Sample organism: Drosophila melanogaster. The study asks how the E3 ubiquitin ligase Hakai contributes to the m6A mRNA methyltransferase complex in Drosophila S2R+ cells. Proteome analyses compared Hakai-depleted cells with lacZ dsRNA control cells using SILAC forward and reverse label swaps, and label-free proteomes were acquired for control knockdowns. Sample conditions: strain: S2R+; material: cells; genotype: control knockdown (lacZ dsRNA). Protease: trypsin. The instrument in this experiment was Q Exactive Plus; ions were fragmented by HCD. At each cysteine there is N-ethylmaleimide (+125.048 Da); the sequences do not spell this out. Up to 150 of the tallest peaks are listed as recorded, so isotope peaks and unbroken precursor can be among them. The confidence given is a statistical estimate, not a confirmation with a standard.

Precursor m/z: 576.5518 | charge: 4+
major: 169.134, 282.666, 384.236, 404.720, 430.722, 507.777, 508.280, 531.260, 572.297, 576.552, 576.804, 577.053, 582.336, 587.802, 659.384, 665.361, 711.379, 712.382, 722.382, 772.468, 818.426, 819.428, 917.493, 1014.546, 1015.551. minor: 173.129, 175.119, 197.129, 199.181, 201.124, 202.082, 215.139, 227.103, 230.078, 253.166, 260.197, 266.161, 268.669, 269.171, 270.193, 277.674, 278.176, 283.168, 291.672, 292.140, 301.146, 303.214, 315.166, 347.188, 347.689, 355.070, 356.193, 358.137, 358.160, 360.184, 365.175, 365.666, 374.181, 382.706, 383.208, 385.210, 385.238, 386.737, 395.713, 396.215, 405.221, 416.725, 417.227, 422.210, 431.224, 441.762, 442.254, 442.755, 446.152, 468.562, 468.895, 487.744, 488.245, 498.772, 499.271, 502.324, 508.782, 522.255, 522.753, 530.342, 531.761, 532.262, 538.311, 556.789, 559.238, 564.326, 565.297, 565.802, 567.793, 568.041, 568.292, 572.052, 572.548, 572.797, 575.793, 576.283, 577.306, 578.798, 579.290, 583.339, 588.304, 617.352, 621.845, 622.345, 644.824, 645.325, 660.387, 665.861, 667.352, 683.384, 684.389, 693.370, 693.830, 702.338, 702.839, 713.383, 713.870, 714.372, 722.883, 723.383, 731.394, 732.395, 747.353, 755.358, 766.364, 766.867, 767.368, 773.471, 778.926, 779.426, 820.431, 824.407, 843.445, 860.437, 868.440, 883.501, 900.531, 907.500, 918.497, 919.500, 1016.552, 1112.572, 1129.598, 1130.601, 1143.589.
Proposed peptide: HKHSQELNSINDQLENLRK, high, 99%
Mods: none; Molecular formula: C96H159N33O33; Theoretical neutral mass: 2302.1778 Da; Residues whose order the peaks leave open: H1-K2, H3-Q5, N16-L17, R18-K19
Interpreted peaks: 266.161 b2; 301.146 b5-NH3^2; 303.214 y2; 315.166 int(LNS); 358.137 int(NDQ); 365.175 b6-H2O^2; 365.666 b6-NH3^2; 374.181 b6^2; 385.210 b3-H2O; 386.737 y6^2; 422.210 b7-NH3^2; 430.722 b7^2; 431.224 b7^2 iso1; 441.762 y7-H2O^2; 442.254 y7-NH3^2; 442.755 y7-NH3^2 iso1; 468.562 b12^3; 468.895 b12^3 iso1; 487.744 b8^2; 488.245 b8^2 iso1; 522.255 b9-H2O^2; 522.753 b9-H2O^2 iso1; 530.342 y4; 531.260 b9^2; 531.761 b9^2 iso1; 532.262 b9^2 iso2; 556.789 y9-NH3^2; 565.297 y9^2; 565.802 y9^2 iso1; 572.052 prec-H2O^4; 572.297 prec-NH3^4; 572.548 prec-NH3^4 iso1; 572.797 prec-NH3^4 iso2; 576.552 prec^4; 576.804 prec^4 iso1; 577.053 prec^4 iso2; 577.306 prec^4 iso3; 578.798 b10-H2O^2; 579.290 b10-NH3^2; 587.802 b10^2; 588.304 b10^2 iso1; 621.845 y10^2; 622.345 y10^2 iso1; 644.824 b11^2; 645.325 b11^2 iso1; 659.384 y5; 660.387 y5 iso1; 665.361 y11^2; 665.861 y11^2 iso1; 693.830 b12-NH3^2; 702.338 b12^2; 702.839 b12^2 iso1; 713.870 y12-NH3^2; 714.372 y12-NH3^2 iso1; 722.382 y12^2; 722.883 y12^2 iso1; 723.383 y12^2 iso2; 747.353 b6; 766.364 b13^2; 766.867 b13^2 iso1; 767.368 b13^2 iso2; 772.468 y6; 773.471 y6 iso1; 778.926 y13^2; 779.426 y13^2 iso1; 843.445 y14^2; 860.437 b7; 883.501 y7-NH3; 900.531 y7; 1112.572 y9-NH3; 1129.598 y9; 1130.601 y9 iso1
Looks chimeric with: IRNPTEPVSNDEIIK/3 at m/z 575.64, with 260.197 y2; 270.193 b2; 384.236 b3; 502.324 y4; 582.336 b5; 617.352 y5; 711.379 b6; 731.394 y6; 818.426 y7; 907.500 b8; 917.493 y8; 1014.546 y9; 1143.589 y10